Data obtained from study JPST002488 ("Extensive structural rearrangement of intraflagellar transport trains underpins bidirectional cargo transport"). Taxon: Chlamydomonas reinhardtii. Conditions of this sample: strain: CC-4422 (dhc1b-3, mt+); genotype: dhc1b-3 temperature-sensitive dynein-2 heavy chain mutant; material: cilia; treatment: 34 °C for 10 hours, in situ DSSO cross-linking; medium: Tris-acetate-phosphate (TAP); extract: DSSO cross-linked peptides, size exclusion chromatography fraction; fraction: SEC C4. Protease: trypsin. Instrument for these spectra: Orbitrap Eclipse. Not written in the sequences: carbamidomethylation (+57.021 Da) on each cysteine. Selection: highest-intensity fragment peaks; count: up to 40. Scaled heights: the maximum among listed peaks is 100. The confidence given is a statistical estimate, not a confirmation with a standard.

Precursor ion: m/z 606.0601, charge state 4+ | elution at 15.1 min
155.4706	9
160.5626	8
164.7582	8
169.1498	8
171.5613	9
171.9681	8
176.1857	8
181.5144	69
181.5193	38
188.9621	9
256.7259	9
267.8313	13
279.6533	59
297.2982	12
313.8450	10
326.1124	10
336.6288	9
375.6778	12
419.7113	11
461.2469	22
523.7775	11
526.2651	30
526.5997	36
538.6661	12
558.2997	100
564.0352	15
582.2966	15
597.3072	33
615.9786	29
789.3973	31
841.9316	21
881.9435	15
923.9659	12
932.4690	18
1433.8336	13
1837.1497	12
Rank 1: GLHSSKEPAANRVNDVSTPGSAAR (low, 60%)
Neutral mass: 2420.211 Da
Fragment matches: 279.65: y6²⁺ | 461.25: y5 | 526.27: b15³⁺ | 526.60: b15³⁺ iso1 | 558.30: y6 | 841.93: y17²⁺ | 881.94: b17²⁺ | 932.47: b18²⁺